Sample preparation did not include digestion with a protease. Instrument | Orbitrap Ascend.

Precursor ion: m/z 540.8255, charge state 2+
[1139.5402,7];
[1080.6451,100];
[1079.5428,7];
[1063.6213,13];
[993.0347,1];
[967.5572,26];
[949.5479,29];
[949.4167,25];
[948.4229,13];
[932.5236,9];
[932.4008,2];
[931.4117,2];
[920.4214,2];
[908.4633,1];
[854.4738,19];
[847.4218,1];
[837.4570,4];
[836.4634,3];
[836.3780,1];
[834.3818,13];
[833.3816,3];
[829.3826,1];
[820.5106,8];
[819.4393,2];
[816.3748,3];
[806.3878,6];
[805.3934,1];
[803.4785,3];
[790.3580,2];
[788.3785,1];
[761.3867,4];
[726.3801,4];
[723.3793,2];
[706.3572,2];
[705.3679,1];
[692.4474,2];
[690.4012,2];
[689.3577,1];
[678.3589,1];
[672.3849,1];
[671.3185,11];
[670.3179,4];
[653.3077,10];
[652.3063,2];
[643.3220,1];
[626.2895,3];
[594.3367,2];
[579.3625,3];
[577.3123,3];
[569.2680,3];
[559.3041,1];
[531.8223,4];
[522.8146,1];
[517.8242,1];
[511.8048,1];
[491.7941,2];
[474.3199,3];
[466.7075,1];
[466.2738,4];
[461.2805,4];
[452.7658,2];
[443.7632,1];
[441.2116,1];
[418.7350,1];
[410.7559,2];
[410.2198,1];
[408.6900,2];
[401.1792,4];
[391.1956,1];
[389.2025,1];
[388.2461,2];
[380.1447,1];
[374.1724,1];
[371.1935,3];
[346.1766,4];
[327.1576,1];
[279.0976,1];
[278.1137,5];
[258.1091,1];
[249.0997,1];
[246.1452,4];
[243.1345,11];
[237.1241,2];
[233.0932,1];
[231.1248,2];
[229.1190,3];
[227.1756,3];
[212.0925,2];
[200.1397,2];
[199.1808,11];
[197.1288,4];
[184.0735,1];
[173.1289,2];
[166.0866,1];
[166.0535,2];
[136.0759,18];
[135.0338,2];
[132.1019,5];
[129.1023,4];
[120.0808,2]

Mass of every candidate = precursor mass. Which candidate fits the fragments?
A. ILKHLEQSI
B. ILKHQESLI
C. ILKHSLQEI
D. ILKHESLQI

The peptide is ILKHSLQEI (C).

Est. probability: 99%
What each peak is: 132.10 (y1); 199.18 (a2); 227.18 (b2); 243.13 (y2-H2O); 371.19 (y3-H2O); 389.20 (y3); 410.76 (b7^2); 418.74 (y7-H2O^2); 466.27 (b8-H2O^2); 474.32 (b4-H2O); 531.82 (precursor-H2O^2); 579.36 (b5); 692.45 (b6); 726.38 (y6); 803.48 (b7-NH3); 820.51 (b7); 836.46 (y7-H2O); 854.47 (y7); 932.52 (b8-NH3); 949.55 (b8); 967.56 (y8); 1080.65 (precursor)